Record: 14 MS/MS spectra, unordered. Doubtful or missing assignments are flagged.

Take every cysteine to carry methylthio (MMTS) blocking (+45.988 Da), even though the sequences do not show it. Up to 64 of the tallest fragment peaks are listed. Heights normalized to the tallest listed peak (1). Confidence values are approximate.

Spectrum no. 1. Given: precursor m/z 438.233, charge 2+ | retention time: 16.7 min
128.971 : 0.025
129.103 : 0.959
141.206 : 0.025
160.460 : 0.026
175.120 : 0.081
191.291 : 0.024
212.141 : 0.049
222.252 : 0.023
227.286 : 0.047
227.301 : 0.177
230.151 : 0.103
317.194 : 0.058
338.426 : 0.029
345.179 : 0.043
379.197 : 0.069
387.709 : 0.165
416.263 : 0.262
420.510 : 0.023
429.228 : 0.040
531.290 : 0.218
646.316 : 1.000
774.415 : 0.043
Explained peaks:
m/z 175.120: y1+
m/z 317.194: y3+
m/z 416.263: y4+
m/z 531.290: y5+
m/z 646.316: y6+
m/z 774.415: y7+
m/z 387.709: y7++
m/z 230.151: b2+
m/z 345.179: b3+
m/z 379.197: y7-NH3++
m/z 212.141: b2-H2O+
m/z 429.228: p-H2O++
Best hit: TKDDVAAR
Match probability: 0.99
Chemical formula: C35H62N12O14

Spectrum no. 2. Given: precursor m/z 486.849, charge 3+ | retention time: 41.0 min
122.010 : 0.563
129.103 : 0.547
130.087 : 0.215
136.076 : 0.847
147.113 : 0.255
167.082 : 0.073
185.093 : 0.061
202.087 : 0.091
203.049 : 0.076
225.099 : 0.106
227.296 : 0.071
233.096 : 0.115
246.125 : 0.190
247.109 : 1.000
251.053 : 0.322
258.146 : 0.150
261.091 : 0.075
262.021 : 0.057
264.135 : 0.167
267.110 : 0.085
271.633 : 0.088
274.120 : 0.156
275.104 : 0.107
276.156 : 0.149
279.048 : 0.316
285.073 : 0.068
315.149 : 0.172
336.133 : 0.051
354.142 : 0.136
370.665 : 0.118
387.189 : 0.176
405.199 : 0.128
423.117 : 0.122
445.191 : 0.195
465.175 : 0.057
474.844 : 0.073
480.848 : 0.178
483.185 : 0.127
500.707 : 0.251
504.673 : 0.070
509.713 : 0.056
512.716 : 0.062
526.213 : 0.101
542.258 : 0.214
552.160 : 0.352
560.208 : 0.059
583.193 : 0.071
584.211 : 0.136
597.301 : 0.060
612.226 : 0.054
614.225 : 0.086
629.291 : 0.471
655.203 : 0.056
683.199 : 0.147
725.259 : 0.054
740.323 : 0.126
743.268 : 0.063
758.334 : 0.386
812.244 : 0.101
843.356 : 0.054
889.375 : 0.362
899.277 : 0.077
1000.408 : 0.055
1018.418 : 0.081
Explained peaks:
m/z 147.113: y1+
m/z 276.156: y2+
m/z 405.199: y3+
m/z 542.258: y4+
m/z 271.633: y4++
m/z 629.291: y5+
m/z 315.149: y5++
m/z 758.334: y6+
m/z 889.375: y7+
m/z 445.191: y7++
m/z 1018.418: y8+
m/z 509.713: y8++
m/z 584.211: y9++
m/z 129.103: y1-H2O+
m/z 130.087: y1-NH3+
m/z 258.146: y2-H2O+
m/z 387.189: y3-H2O+
m/z 740.323: y6-H2O+
m/z 370.665: y6-H2O++
m/z 1000.408: y8-H2O+
m/z 500.707: y8-H2O++
m/z 274.120: b2-H2O+
m/z 275.104: b2-NH3+
m/z 423.117: b3-H2O+
m/z 552.160: b4-H2O+
m/z 683.199: b5-H2O+
m/z 812.244: b6-H2O+
m/z 899.277: b7-H2O+
m/z 583.193: b9-H2O++
m/z 264.135: a2+
m/z 480.848: p-H2O+++
m/z 225.099: internal SH
m/z 233.096: internal EM-CO
m/z 251.053: internal CE-CO
m/z 261.091: internal EM
m/z 267.110: internal HE
m/z 279.048: internal CE
m/z 336.133: internal ESH-H2O
m/z 354.142: internal ESH
m/z 483.185: internal ESHE
m/z 136.076: immonium Y
Best hit: QYCEMESHEEK
Match probability: 0.99
Chemical formula: C58H87N15O23S3

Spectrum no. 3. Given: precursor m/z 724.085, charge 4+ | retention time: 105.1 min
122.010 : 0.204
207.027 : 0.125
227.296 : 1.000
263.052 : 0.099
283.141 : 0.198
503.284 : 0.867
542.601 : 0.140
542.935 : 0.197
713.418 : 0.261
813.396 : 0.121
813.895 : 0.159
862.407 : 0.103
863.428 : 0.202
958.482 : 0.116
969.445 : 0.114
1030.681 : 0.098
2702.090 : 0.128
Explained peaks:
m/z 503.284: y5+
m/z 713.418: y7+
m/z 862.407: y8+
m/z 207.027: b2+
m/z 283.141: internal PGQ
Best hit: GCTPGQLALAWVHHQGDDVCPIPGTTK
Match probability: 0.60

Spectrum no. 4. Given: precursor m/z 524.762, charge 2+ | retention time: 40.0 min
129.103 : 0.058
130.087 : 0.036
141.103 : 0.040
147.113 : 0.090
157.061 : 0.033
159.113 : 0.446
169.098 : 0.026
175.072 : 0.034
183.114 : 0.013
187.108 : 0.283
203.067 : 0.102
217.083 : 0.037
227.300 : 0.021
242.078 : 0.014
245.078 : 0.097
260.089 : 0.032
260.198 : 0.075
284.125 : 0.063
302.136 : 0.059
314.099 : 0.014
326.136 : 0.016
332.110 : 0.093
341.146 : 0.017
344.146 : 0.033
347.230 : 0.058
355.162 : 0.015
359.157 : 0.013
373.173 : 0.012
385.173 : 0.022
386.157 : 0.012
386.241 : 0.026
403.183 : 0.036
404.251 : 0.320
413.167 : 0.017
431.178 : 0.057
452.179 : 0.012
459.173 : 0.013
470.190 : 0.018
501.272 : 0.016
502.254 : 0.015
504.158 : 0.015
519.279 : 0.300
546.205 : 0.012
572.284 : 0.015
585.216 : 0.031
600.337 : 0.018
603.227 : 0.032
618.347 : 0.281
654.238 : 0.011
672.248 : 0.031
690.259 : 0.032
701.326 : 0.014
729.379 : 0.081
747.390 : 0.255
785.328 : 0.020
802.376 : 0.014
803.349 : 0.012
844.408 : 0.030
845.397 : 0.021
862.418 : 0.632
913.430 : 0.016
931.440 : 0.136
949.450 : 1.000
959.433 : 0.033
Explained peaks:
m/z 147.113: y1+
m/z 260.198: y2+
m/z 347.230: y3+
m/z 404.251: y4+
m/z 519.279: y5+
m/z 618.347: y6+
m/z 747.390: y7+
m/z 862.418: y8+
m/z 949.450: y9+
m/z 187.108: b2+
m/z 302.136: b3+
m/z 431.178: b4+
m/z 129.103: y1-H2O+
m/z 130.087: y1-NH3+
m/z 386.241: y4-H2O+
m/z 501.272: y5-H2O+
m/z 502.254: y5-NH3+
m/z 600.337: y6-H2O+
m/z 729.379: y7-H2O+
m/z 844.408: y8-H2O+
m/z 845.397: y8-NH3+
m/z 931.440: y9-H2O+
m/z 169.098: b2-H2O+
m/z 284.125: b3-H2O+
m/z 413.167: b4-H2O+
m/z 159.113: a2+
m/z 403.183: a4+
m/z 175.072: internal SD-CO
m/z 203.067: internal SD
m/z 217.083: internal DE-CO
m/z 242.078: internal DGS-H2O
m/z 245.078: internal DE
m/z 260.089: internal DGS
m/z 314.099: internal SDE-H2O
m/z 326.136: internal DEV-H2O
m/z 332.110: internal SDE
m/z 344.146: internal DEV
m/z 359.157: internal VDGS
m/z 373.173: internal DGSL
m/z 459.173: internal DEVD
Best hit: VSDEVDGSLK
Match probability: 0.99
Chemical formula: C43H73N11O19

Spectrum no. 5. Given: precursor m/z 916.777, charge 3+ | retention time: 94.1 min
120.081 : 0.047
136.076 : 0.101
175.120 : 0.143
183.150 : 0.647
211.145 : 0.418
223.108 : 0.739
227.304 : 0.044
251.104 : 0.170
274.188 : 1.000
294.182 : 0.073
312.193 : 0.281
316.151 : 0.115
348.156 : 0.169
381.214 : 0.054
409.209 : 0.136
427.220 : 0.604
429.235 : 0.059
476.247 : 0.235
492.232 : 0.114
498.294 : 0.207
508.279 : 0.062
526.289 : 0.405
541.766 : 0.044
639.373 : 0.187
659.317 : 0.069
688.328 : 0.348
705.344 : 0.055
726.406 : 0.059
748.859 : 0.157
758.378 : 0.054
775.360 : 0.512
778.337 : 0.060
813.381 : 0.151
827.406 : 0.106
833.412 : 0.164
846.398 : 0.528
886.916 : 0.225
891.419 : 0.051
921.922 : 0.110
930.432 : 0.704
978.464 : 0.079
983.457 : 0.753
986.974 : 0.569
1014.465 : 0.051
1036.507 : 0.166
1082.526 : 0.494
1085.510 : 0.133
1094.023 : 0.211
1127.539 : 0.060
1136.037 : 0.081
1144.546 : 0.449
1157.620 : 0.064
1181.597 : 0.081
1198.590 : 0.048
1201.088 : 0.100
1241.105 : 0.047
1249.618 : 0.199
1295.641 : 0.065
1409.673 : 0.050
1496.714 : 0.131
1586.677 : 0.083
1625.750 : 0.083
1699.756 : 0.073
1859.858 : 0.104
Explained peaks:
m/z 175.120: y1+
m/z 274.188: y2+
m/z 476.247: y4+
m/z 688.328: y6+
m/z 775.360: y7+
m/z 846.398: y8+
m/z 983.457: y9+
m/z 492.232: y9++
m/z 1082.526: y10+
m/z 541.766: y10++
m/z 1181.597: y11+
m/z 1295.641: y12+
m/z 1409.673: y13+
m/z 705.344: y13++
m/z 1496.714: y14+
m/z 748.859: y14++
m/z 1625.750: y15+
m/z 813.381: y15++
m/z 886.916: y16++
m/z 1859.858: y17+
m/z 930.432: y17++
m/z 986.974: y18++
m/z 1036.507: y19++
m/z 1094.023: y20++
m/z 1144.546: y21++
m/z 1201.088: y22++
m/z 1249.618: y23++
m/z 833.412: y23+++
m/z 251.104: b2+
m/z 348.156: b3+
m/z 921.922: y17-NH3++
m/z 1085.510: y20-NH3++
m/z 1136.037: y21-NH3++
m/z 1241.105: y23-NH3++
m/z 758.378: b7-H2O+
m/z 223.108: a2+
m/z 183.150: internal PL-CO
m/z 211.145: internal PL
m/z 294.182: internal PLT-H2O
m/z 312.193: internal PLT
m/z 316.151: internal TDV
m/z 427.220: internal PLTD
m/z 429.235: internal LTDV
m/z 526.289: internal PLTDV
m/z 639.373: internal PLTDVI
m/z 120.081: immonium F
m/z 136.076: immonium Y
Best hit: SYPLTDVISFESNNVVHASPDSDVR
Match probability: 0.99
Chemical formula: C119H182N32O43

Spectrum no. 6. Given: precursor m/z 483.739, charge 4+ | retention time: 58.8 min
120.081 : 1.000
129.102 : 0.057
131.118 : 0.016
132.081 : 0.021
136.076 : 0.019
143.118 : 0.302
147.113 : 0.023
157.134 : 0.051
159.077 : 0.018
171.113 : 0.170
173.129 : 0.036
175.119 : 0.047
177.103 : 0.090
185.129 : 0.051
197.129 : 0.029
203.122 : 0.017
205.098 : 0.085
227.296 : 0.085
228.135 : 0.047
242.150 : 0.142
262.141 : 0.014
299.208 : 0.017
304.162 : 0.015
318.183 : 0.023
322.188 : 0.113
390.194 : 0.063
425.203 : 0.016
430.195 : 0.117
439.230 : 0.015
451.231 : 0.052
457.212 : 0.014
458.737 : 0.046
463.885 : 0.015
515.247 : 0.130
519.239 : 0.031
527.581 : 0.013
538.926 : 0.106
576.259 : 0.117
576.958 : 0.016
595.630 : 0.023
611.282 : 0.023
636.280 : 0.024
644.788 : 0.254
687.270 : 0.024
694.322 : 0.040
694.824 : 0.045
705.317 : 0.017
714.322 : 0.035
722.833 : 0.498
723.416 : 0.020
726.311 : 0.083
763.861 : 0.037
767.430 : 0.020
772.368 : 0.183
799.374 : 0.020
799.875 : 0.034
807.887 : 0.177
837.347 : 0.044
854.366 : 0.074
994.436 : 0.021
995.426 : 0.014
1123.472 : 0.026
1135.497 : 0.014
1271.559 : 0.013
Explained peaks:
m/z 175.119: y1+
m/z 322.188: y2+
m/z 451.231: y3+
m/z 390.194: y6++
m/z 519.239: y8++
m/z 576.259: y9++
m/z 644.788: y10++
m/z 430.195: y10+++
m/z 694.322: y11++
m/z 722.833: y12++
m/z 772.368: y13++
m/z 515.247: y13+++
m/z 807.887: y14++
m/z 538.926: y14+++
m/z 595.630: y16+++
m/z 205.098: b2+
m/z 318.183: b3+
m/z 636.280: y10-NH3++
m/z 714.322: y12-NH3++
m/z 763.861: y13-NH3++
m/z 799.374: y14-NH3++
m/z 177.103: a2+
m/z 143.118: internal GL-CO
m/z 157.134: internal LA-CO
m/z 171.113: internal GL
m/z 185.129: internal LA
m/z 228.135: internal AVG
m/z 242.150: internal GLA
m/z 120.081: immonium F
m/z 694.824: y11++ isotope
m/z 799.875: y14-NH3++ isotope
Best hit: FGLAVGVHNEEGRDEFR
Match probability: 0.99
Chemical formula: C84H126N26O27

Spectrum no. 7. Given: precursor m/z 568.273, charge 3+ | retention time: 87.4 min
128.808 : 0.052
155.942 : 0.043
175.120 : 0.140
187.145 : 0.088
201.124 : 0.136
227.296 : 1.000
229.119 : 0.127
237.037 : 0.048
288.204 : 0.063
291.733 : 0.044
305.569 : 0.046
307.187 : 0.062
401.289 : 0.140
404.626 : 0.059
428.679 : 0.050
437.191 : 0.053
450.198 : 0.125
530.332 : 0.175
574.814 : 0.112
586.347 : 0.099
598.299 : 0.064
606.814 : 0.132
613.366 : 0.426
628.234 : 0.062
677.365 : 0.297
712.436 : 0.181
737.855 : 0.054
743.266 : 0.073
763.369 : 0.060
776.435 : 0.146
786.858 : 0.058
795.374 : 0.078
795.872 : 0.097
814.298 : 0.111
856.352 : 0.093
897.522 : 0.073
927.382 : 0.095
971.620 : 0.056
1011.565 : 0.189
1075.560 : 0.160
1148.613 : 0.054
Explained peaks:
m/z 175.120: y1+
m/z 288.204: y2+
m/z 401.289: y3+
m/z 530.332: y4+
m/z 677.365: y5+
m/z 776.435: y6+
m/z 1075.560: y9+
m/z 606.814: y10++
m/z 737.855: y12++
m/z 795.374: y13++
m/z 229.119: b2+
m/z 856.352: b7+
m/z 428.679: b7++
m/z 927.382: b8+
m/z 613.366: y5-CH4SO+
m/z 712.436: y6-CH4SO+
m/z 897.522: y8-CH4SO+
m/z 1011.565: y9-CH4SO+
m/z 574.814: y10-CH4SO++
m/z 598.299: y10-NH3++
m/z 763.369: y13-CH4SO++
m/z 786.858: y13-NH3++
m/z 201.124: a2+
m/z 437.191: internal HNNA
m/z 795.872: y13++ isotope
Best hit: IDCIHNNAVM(+15.99)ELLR
Match probability: 0.99
Chemical formula: C70H119N21O22S3
From protein: Probable nucleolar protein 5-2 (NOP5-2, Q9MAB3)
Protein positions: 103-116

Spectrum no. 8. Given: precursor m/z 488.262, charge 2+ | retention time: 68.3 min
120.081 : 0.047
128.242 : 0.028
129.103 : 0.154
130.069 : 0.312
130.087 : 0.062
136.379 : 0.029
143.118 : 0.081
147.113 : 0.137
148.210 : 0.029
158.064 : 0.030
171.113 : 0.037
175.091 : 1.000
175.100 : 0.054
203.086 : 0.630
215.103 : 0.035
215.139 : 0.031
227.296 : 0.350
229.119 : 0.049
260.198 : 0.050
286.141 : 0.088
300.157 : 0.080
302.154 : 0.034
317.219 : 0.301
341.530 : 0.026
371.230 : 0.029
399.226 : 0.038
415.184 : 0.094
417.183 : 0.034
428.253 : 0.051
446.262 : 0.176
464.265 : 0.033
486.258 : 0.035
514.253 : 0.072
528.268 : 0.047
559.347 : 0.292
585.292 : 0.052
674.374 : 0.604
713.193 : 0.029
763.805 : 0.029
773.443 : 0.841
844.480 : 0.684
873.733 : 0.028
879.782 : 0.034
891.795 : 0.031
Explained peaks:
m/z 147.113: y1+
m/z 260.198: y2+
m/z 317.219: y3+
m/z 446.262: y4+
m/z 559.347: y5+
m/z 674.374: y6+
m/z 773.443: y7+
m/z 844.480: y8+
m/z 203.086: b2+
m/z 302.154: b3+
m/z 417.183: b4+
m/z 129.103: y1-H2O+
m/z 130.087: y1-NH3+
m/z 428.253: y4-H2O+
m/z 175.091: a2+
m/z 143.118: internal AV-CO
m/z 171.113: internal AV
m/z 215.103: internal VD
m/z 229.119: internal DI
m/z 286.141: internal AVD
m/z 300.157: internal IEG
m/z 399.226: internal AVDI
m/z 415.184: internal DIEG
Best hit: MAVDIEGLK
Match probability: 0.99
Chemical formula: C42H74N10O14S

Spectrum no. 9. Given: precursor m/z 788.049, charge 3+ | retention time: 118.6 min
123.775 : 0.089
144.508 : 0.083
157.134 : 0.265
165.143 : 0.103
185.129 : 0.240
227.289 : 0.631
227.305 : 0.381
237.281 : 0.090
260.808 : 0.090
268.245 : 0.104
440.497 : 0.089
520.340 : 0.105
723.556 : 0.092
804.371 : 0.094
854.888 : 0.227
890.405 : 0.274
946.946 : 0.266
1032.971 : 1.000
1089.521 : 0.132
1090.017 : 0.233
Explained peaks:
m/z 854.888: y14++
m/z 890.405: y15++
m/z 946.946: y16++
m/z 1032.971: y18++
m/z 1089.521: y19++
m/z 185.129: b2+
m/z 157.134: a2+
m/z 1090.017: y19++ isotope
Best hit: LAIGDLATQYFADRDIFCAGR
Match probability: 0.90
Chemical formula: C104H160N28O31S2
From protein: T-complex protein 1 subunit eta (CCT7, Q9SF16)
Protein positions: 296-316

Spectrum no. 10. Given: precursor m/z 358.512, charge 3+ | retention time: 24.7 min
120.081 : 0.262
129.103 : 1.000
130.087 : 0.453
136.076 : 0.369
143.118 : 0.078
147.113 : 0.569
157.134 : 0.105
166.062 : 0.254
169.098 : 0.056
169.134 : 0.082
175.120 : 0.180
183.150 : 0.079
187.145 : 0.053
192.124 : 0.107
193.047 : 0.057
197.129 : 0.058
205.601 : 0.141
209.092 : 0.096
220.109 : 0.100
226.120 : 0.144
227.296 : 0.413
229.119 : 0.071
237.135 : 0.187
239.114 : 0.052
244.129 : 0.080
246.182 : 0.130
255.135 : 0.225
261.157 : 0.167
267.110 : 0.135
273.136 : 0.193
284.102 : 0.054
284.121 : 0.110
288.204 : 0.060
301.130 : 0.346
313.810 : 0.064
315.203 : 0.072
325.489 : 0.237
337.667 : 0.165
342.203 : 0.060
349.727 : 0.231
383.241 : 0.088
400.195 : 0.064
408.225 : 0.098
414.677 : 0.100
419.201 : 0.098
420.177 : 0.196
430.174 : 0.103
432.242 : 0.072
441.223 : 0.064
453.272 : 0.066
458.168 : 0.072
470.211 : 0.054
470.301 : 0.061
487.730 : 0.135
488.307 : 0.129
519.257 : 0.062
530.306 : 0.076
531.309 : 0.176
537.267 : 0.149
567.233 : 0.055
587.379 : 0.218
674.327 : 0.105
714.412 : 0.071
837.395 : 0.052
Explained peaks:
m/z 147.113: y1+
m/z 261.157: y2+
m/z 408.225: y3+
m/z 674.327: y5+
m/z 337.667: y5++
m/z 837.395: y6+
m/z 419.201: y6++
m/z 487.730: y7++
m/z 325.489: y7+++
m/z 237.135: b2+
m/z 400.195: b3+
m/z 129.103: y1-H2O+
m/z 130.087: y1-NH3+
m/z 244.129: y2-NH3+
m/z 519.257: y4-H2O+
m/z 537.267: p++
m/z 430.174: internal YHE
m/z 567.233: internal HYHE
m/z 120.081: immonium F
m/z 136.076: immonium Y
Best hit: VHYHEFNK
Match probability: 0.99
Chemical formula: C50H68N14O13

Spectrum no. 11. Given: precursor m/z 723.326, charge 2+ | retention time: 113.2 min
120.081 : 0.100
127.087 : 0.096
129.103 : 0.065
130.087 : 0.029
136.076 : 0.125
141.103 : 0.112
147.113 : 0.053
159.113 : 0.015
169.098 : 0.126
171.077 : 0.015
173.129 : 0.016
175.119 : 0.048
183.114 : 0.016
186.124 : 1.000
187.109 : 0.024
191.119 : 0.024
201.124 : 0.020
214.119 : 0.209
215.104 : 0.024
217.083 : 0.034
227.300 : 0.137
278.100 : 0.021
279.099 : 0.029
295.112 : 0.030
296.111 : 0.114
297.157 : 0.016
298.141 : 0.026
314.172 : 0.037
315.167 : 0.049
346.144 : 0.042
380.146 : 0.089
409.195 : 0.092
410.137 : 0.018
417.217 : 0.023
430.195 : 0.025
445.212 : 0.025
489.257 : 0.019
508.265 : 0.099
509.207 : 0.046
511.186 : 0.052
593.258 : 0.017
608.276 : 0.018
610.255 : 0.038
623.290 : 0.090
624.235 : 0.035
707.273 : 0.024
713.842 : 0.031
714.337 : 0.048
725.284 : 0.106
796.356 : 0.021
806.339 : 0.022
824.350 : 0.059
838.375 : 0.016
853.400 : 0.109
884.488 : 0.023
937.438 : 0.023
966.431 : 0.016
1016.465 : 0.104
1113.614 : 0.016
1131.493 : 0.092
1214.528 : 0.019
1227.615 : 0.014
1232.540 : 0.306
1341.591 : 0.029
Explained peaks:
m/z 147.113: y1+
m/z 296.111: y2+
m/z 409.195: y3+
m/z 508.265: y4+
m/z 623.290: y5+
m/z 853.400: y7+
m/z 1016.465: y8+
m/z 1131.493: y9+
m/z 1232.540: y10+
m/z 214.119: b2+
m/z 315.167: b3+
m/z 430.195: b4+
m/z 593.258: b5+
m/z 129.103: y1-H2O+
m/z 130.087: y1-NH3+
m/z 278.100: y2-H2O+
m/z 1214.528: y10-H2O+
m/z 297.157: b3-H2O+
m/z 298.141: b3-NH3+
m/z 707.273: b6-NH3+
m/z 806.339: b7-NH3+
m/z 186.124: a2+
m/z 173.129: internal VT-CO
m/z 183.114: internal VT-H2O
m/z 187.109: internal VD-CO
m/z 201.124: internal VT
m/z 215.104: internal VD
m/z 217.083: internal TD
m/z 279.099: internal DY
m/z 295.112: internal YM
m/z 314.172: internal VDV
m/z 346.144: internal MVD
m/z 380.146: internal TDY
m/z 410.137: internal DYM
m/z 445.212: internal MVDV
m/z 509.207: internal DYMV
m/z 511.186: internal TDYM
m/z 136.076: immonium Y
Best hit: NVTDYMVDVICK
Match probability: 0.99
Chemical formula: C61H100N14O20S3
From protein: Pyrophosphate--fructose 6-phosphate 1-phosphotransferase subunit beta 1 (PFP-BETA1, Q8W4M5)
Protein positions: 309-320

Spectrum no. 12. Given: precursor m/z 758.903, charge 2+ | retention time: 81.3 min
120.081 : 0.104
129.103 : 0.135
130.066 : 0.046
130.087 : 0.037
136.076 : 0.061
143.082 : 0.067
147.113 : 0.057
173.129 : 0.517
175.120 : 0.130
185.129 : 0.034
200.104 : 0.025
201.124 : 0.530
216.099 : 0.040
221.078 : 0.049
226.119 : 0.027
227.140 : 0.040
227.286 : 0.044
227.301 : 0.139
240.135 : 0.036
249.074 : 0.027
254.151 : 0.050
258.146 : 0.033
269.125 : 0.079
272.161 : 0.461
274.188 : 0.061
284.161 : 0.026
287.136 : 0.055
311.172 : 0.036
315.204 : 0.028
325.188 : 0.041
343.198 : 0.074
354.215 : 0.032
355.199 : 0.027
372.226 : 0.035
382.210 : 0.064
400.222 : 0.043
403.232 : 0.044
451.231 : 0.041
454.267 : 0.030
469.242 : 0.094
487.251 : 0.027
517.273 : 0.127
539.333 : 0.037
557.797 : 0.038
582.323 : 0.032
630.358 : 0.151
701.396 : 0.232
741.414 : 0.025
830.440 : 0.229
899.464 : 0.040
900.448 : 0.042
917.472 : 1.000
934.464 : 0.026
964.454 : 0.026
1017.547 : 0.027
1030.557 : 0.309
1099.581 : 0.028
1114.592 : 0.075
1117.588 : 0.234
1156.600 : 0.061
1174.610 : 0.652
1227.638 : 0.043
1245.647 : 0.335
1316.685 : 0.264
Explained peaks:
m/z 175.120: y1+
m/z 274.188: y2+
m/z 403.232: y3+
m/z 517.273: y4+
m/z 630.358: y5+
m/z 701.396: y6+
m/z 830.440: y7+
m/z 917.472: y8+
m/z 1030.557: y9+
m/z 1117.588: y10+
m/z 1174.610: y11+
m/z 1245.647: y12+
m/z 1316.685: y13+
m/z 201.124: b2+
m/z 272.161: b3+
m/z 343.198: b4+
m/z 400.222: b5+
m/z 487.251: b6+
m/z 899.464: y8-H2O+
m/z 900.448: y8-NH3+
m/z 1099.581: y10-H2O+
m/z 1156.600: y11-H2O+
m/z 1227.638: y12-H2O+
m/z 254.151: b3-H2O+
m/z 325.188: b4-H2O+
m/z 382.210: b5-H2O+
m/z 469.242: b6-H2O+
m/z 582.323: b7-H2O+
m/z 173.129: a2+
m/z 315.204: a4+
m/z 372.226: a5+
m/z 143.082: internal AA
m/z 185.129: internal LA
m/z 200.104: internal AAG
m/z 216.099: internal AGS
m/z 240.135: internal GSI-H2O
m/z 258.146: internal GSI
m/z 287.136: internal AAGS
Best hit: SLAAGSISEAINEVR
Match probability: 0.99
Chemical formula: C63H109N19O24

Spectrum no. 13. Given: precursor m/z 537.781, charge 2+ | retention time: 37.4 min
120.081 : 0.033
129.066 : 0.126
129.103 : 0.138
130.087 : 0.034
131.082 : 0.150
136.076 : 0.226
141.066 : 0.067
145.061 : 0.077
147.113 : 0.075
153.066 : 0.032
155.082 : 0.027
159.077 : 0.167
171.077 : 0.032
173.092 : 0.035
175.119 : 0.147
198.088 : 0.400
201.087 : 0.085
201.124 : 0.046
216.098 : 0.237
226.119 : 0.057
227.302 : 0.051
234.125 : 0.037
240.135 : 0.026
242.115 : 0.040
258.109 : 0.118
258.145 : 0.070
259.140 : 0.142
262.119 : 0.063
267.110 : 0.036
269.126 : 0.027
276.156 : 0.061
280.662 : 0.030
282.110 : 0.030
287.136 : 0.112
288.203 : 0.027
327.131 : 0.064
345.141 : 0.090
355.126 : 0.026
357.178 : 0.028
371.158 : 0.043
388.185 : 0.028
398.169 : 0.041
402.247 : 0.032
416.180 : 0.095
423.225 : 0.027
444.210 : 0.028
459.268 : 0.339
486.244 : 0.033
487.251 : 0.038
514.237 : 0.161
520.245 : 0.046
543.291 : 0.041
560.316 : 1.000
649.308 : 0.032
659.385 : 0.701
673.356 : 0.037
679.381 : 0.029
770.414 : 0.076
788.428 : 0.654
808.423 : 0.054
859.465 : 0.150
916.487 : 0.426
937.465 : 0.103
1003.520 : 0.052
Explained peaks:
m/z 175.119: y1+
m/z 288.203: y2+
m/z 402.247: y3+
m/z 459.268: y4+
m/z 560.316: y5+
m/z 280.662: y5++
m/z 659.385: y6+
m/z 788.428: y7+
m/z 859.465: y8+
m/z 916.487: y9+
m/z 1003.520: y10+
m/z 159.077: b2+
m/z 216.098: b3+
m/z 287.136: b4+
m/z 416.180: b5+
m/z 543.291: y5-NH3+
m/z 770.414: y7-H2O+
m/z 141.066: b2-H2O+
m/z 198.088: b3-H2O+
m/z 269.126: b4-H2O+
m/z 398.169: b5-H2O+
m/z 131.082: a2+
m/z 259.140: a4+
m/z 388.185: a5+
m/z 129.066: internal GA
m/z 145.061: internal SG
m/z 173.092: internal AE-CO
m/z 201.087: internal AE
m/z 201.124: internal VT
m/z 240.135: internal VTG-H2O
m/z 258.109: internal GAE
m/z 258.145: internal VTG
m/z 345.141: internal SGAE
m/z 357.178: internal GAEV
Best hit: ASGAEVTGNLR
Match probability: 0.99
Chemical formula: C43H75N15O17

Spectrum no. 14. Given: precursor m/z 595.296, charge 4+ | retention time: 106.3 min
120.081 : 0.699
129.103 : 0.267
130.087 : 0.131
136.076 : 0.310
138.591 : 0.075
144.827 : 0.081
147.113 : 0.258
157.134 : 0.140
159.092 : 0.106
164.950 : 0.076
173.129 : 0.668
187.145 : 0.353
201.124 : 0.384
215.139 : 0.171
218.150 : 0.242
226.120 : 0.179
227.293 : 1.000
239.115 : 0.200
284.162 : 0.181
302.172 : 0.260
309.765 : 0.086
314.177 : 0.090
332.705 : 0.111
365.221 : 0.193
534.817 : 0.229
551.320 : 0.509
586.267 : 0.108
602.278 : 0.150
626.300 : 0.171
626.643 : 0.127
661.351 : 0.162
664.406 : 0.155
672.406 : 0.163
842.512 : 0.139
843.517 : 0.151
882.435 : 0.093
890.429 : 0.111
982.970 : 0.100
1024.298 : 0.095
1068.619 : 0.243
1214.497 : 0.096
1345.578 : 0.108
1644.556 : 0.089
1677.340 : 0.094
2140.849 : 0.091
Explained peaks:
m/z 147.113: y1+
m/z 218.150: y2+
m/z 365.221: y3+
m/z 551.320: y5+
m/z 664.406: y6+
m/z 332.705: y6++
m/z 890.429: y16++
m/z 626.300: y17+++
m/z 201.124: b2+
m/z 302.172: b3+
m/z 129.103: y1-H2O+
m/z 130.087: y1-NH3+
m/z 284.162: b3-H2O+
m/z 173.129: a2+
m/z 187.145: internal LT-CO
m/z 215.139: internal LT
m/z 120.081: immonium F
Best hit: SLTLSPDDNMHVEGFALSVFAK
Match probability: 0.90
Chemical formula: C106H164N26O34S

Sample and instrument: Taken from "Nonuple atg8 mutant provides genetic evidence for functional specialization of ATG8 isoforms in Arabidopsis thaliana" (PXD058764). Taxonomy: Arabidopsis thaliana. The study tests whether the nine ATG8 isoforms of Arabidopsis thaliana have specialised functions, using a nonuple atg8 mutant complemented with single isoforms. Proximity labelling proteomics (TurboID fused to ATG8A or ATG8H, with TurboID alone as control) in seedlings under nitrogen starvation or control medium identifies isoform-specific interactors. Sample conditions: strain: Col-0; material: seedlings, 7-day-old; extract: streptavidin pull-down of biotinylated proteins, on-bead trypsin digest. The peptides come from proteins digested with trypsin. Instrument: Orbitrap Exploris 480; fragmentation: HCD.